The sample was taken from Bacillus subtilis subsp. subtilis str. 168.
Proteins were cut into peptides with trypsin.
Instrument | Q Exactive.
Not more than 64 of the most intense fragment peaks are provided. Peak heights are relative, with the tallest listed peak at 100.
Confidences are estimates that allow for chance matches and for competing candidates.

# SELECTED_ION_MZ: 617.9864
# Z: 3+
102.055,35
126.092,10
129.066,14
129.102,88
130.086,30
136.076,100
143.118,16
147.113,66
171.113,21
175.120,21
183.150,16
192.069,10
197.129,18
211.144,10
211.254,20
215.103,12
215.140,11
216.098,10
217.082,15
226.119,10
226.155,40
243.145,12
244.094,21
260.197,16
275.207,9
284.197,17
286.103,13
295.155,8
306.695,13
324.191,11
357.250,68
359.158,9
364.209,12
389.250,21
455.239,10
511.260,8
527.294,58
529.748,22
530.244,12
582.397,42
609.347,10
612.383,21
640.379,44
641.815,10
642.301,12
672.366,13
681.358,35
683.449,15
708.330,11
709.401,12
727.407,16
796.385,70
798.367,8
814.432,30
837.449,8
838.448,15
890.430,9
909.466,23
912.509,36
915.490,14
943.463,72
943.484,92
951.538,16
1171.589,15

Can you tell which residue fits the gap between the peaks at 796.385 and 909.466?
The interval measures 113.081 and matches leucine or isoleucine (L/I), residue mass 113.084.

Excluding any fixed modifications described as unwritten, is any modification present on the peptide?
Modifications to report: none.

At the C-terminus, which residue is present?
K = lysine.

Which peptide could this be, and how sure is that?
{"LREAGISSEIDYENKK": "99%"}

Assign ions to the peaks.
m/z 102.055: imm(E)
m/z 129.066: int. AG
m/z 129.102: y1-H2O
m/z 130.086: y1-NH3
m/z 136.076: imm(Y)
m/z 143.118: int. GI-CO
m/z 147.113: y1
m/z 171.113: int. GI
m/z 216.098: int. EN-CO
m/z 217.082: int. SE
m/z 243.145: int. NK
m/z 244.094: int. EN
m/z 275.207: y2
m/z 364.209: b7++
m/z 389.250: y3
m/z 455.239: y7++
m/z 527.294: b5
m/z 612.383: a6
m/z 640.379: b6
m/z 681.358: y5
m/z 709.401: b7-H2O
m/z 727.407: b7
m/z 796.385: y6
m/z 814.432: b8
m/z 909.466: y7
m/z 915.490: a9
m/z 943.484: b9
m/z 1171.589: b11